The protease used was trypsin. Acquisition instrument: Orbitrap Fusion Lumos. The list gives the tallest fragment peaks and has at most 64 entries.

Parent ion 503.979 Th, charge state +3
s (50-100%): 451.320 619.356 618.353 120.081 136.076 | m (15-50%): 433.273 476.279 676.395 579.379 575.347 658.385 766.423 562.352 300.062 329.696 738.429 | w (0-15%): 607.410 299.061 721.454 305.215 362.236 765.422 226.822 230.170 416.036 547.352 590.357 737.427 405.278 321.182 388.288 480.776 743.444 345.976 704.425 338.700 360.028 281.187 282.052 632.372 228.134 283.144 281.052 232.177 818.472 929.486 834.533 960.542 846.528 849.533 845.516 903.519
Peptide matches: {"[+304.2071]-GNVTINGVK[+304.2071]": 0.99}
Calculated monoisotopic mass: 1508.9172 Da | Explained intensity: 34% | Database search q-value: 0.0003 | Observed mass: 1508.915 Da | Order taken from the database: none
Assignments:
451.320,y(1)
476.279,b(2)
676.395,b(4)
575.347,b(3)
658.385,b(4)-18
607.410,y(3)
721.454,y(4)
305.215,intact tag
362.236,b(1)
547.352,a(3)
704.425,y(4)-17
834.533,y(5)
960.542,b(7)
903.519,b(6)